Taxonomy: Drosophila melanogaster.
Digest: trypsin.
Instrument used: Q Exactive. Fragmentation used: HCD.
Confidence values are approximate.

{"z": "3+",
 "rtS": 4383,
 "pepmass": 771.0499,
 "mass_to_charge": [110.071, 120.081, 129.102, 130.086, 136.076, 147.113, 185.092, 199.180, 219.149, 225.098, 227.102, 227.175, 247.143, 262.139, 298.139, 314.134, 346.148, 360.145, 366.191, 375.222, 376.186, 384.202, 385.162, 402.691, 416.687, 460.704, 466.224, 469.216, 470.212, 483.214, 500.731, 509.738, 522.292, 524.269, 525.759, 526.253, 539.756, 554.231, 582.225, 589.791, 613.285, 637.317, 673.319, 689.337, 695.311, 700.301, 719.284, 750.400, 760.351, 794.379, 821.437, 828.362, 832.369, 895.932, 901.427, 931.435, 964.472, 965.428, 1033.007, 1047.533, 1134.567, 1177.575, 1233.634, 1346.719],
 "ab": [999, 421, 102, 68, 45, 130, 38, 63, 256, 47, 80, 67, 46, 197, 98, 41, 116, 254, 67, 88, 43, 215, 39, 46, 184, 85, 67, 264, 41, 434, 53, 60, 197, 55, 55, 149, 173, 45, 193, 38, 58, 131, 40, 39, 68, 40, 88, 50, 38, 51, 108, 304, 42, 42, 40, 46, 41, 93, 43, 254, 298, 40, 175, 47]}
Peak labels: y(1) = 147.113, y(2) = 262.139, y(3) = 375.222, y(4) = 522.292, y(5) = 637.317, y(6) = 750.400, y(7) = 821.437, y(9) = 1047.533, y(9)^2+ = 524.269, y(10) = 1134.567, y(11) = 1233.634, y(12) = 1346.719, y(17)^2+ = 964.472, y(18)^2+ = 1033.007, b(2) = 247.143, b(3) = 384.202, b(6) = 700.301, b(7) = 828.362, b(8) = 965.428, b(8)^2+ = 483.214, b(9)^2+ = 539.756, b(10) = 1177.575, y(1)-H2O = 129.102, y(1)-NH3 = 130.086, b(3)-H2O = 366.191, a(2) = 219.149, int SP = 185.092, int HS = 225.098, int PE = 227.102, int PEA = 298.139, int SPE = 314.134, int LDF = 376.186, int PEALD = 526.253, int PEALDF = 673.319, Imm-H = 110.071, Imm-F = 120.081
Possible identities:
1. FVHSDNQHLVSPEALDFLDK (confident, 99%)
Modified residues: none | Formula: C104H155N27O33 | Bond coverage: 15 of 19 | Protein match: Casein kinase II subunit alpha (CkIIalpha, P08181) | Position in protein: 282-301 | Taxon: Drosophila melanogaster | Measured neutral mass: 2310.128 Da